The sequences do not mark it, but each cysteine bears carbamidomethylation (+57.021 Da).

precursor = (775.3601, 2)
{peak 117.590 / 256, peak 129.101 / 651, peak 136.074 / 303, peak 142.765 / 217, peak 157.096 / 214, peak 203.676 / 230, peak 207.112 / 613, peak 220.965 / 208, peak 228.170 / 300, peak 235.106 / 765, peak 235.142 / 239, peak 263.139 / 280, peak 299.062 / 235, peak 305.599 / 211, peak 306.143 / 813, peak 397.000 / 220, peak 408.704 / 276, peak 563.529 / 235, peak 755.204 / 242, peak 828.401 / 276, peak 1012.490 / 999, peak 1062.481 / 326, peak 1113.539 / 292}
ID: AYAMTPSPSFGHQR
Conf.: 0.90
PTMs: none
Elemental formula: C68H100N20O20S
Calculated mass: 1548.7143 Da
Precursor error: -5.6 ppm
Source protein: Putative restriction endonuclease domain-containing protein (NITMOv2_3523, A0A0K2GG39)
Position in protein: 34-47
Organism: Nitrospira moscoviensis
Observed mass: 1548.706 Da
Assignments:
Y immonium 136.07
a2 207.11
b2 235.11
b3 306.14
y7 828.40
y9 1012.49
y10 1113.54

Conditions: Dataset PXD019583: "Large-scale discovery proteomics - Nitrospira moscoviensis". Sample from Nitrospira moscoviensis. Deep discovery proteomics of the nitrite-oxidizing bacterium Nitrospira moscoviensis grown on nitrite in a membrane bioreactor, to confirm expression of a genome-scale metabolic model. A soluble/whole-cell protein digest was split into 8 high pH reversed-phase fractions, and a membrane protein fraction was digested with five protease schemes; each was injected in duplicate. Experimental condition: run type: fraction series; strain: M-1; genome: NZ_CP011801.1; material: cells; medium: NOB mineral salts medium with nitrite; setting: membrane bioreactor, steady state; extract: soluble protein fraction, high pH reversed-phase fractionated; fraction: high pH fraction 5. Cleavage enzyme: trypsin. Spectra were acquired on Q Exactive.